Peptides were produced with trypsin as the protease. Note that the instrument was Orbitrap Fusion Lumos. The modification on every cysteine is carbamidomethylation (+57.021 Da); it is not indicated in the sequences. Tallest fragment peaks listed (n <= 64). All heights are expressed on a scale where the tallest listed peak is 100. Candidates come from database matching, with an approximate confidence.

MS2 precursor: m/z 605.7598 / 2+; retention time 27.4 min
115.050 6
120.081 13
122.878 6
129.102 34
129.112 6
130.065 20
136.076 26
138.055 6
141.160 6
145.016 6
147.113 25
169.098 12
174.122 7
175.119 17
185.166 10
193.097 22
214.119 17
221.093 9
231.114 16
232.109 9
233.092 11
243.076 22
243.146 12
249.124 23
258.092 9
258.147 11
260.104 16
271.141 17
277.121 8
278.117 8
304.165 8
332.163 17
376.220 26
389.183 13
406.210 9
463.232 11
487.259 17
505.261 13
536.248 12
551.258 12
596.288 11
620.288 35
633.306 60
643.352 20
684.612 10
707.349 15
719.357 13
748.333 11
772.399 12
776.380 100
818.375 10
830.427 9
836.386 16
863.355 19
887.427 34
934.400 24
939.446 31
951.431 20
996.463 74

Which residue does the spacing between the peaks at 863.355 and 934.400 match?
A gap of 71.045 fits alanine (A), residue mass 71.037.

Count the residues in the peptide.
The peptide has 11 residues.

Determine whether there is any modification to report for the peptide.
No, none.

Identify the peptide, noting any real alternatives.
{"EFADDPCASAK": 0.99}

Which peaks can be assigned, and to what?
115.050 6 unknown
120.081 13 imm F
122.878 6 unknown
129.102 34 y1-H2O
129.112 6 unknown
130.065 20 unknown
136.076 26 unknown
138.055 6 unknown
141.160 6 unknown
145.016 6 unknown
147.113 25 y1
169.098 12 unknown
174.122 7 unknown
175.119 17 unknown
185.166 10 unknown
193.097 22 unknown
214.119 17 unknown
221.093 9 unknown
231.114 16 unknown
232.109 9 unknown
233.092 11 unknown
243.076 22 unknown
243.146 12 unknown
249.124 23 a2
258.092 9 unknown
258.147 11 unknown
260.104 16 unknown
271.141 17 unknown
277.121 8 b2
278.117 8 unknown
304.165 8 unknown
332.163 17 unknown
376.220 26 y4
389.183 13 unknown
406.210 9 unknown
463.232 11 unknown
487.259 17 unknown
505.261 13 unknown
536.248 12 y5
551.258 12 unknown
596.288 11 unknown
620.288 35 unknown
633.306 60 y6
643.352 20 unknown
684.612 10 unknown
707.349 15 unknown
719.357 13 unknown
748.333 11 y7
772.399 12 unknown
776.380 100 unknown
818.375 10 unknown
830.427 9 unknown
836.386 16 unknown
863.355 19 y8
887.427 34 unknown
934.400 24 y9
939.446 31 unknown
951.431 20 unknown
996.463 74 unknown

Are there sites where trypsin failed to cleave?
Missed sites: 0.

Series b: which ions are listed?
b2.

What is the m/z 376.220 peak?
The signal at m/z 376.220 is annotated y4: the last 4 residues (ASAK), charge 1+.